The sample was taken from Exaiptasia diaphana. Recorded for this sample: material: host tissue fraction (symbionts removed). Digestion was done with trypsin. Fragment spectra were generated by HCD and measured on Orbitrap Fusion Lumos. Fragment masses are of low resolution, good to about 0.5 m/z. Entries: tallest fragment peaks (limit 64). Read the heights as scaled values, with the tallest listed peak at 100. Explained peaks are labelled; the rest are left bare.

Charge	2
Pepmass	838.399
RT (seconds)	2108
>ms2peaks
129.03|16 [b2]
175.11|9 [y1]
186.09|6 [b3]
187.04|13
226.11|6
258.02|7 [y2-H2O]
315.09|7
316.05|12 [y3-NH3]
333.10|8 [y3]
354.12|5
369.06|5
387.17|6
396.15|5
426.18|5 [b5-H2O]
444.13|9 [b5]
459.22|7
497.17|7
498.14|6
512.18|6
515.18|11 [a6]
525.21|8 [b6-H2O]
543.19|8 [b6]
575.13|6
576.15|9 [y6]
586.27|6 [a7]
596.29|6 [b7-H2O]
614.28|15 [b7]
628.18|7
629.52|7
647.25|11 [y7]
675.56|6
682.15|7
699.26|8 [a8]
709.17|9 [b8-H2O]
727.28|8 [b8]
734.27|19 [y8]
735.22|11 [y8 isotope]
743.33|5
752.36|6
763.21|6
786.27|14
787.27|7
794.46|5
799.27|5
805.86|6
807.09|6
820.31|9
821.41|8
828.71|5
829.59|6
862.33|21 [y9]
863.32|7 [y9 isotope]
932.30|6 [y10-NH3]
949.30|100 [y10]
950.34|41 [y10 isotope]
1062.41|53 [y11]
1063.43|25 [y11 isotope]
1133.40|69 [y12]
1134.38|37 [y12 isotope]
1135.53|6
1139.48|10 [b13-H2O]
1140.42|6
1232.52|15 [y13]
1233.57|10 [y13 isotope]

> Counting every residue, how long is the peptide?
18 amino acid residues.

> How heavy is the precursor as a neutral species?
1674.783 Da. Working: subtract the proton mass 1.00728 from the m/z, then multiply by 2.

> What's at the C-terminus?
R, that is, arginine.

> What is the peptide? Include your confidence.
GAGEEVAISQSAGGEGTR
Estimated probability: 0.99

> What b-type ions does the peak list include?
b2, b3, b5, b6, b7 and b8.

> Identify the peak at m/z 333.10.
The annotation at m/z 333.10 is y3, which stands for the last 3 residues (GTR), charge 1+.

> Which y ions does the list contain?
y1, y3, y6, y7, y8, y9, y10, y11, y12 and y13.